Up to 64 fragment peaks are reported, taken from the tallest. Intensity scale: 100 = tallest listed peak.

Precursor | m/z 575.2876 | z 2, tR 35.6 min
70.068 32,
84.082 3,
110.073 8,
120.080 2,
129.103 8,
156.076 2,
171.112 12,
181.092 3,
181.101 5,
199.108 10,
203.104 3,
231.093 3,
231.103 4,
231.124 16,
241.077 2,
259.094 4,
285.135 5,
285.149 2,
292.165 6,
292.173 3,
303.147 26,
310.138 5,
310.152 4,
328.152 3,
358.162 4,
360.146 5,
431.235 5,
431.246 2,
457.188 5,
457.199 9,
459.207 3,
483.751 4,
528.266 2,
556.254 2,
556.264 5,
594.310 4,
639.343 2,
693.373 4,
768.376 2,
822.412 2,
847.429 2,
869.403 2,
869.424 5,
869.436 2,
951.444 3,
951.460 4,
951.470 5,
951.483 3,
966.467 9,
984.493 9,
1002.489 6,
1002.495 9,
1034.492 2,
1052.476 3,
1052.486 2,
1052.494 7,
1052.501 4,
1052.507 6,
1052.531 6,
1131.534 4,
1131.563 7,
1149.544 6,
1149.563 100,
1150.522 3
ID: PTEEVYKHF [99%]
Modifications: none; Formula: C54H76N12O16; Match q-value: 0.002; Taxon: Homo sapiens; Neutral mass: 1148.561 Da; Residues whose order the peaks leave open: none
Peak assignments: 303.15: y2, 431.24: y3, 594.31: y4, 693.37: y5, 822.41: y6, 951.46: y7, 1052.51: y8, 199.11: b2, 328.15: b3, 457.19: b4, 556.26: b5, 847.43: b7, 984.49: b8, 285.14: y2-H2O, 1034.49: y8-H2O, 310.14: b3-H2O, 966.47: b8-H2O, 171.11: a2, 528.27: a5, 1149.56: p, 358.16: internal-EEV, 459.21: internal-TEEV, 70.07: immonium P, 84.08: immonium K-NH3, 110.07: immonium H, 120.08: immonium F

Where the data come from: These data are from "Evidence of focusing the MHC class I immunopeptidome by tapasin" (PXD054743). Source species: Homo sapiens. Sample conditions: strain: LCL 721.220; material: B-lymphoblast cell line; genotype: HLA-B*44:02 with tapasin; extract: MHC class I immunoaffinity purified peptides, acid eluted; fraction: 5. No protease was added before measurement. Mass spectrometer used: TripleTOF 5600.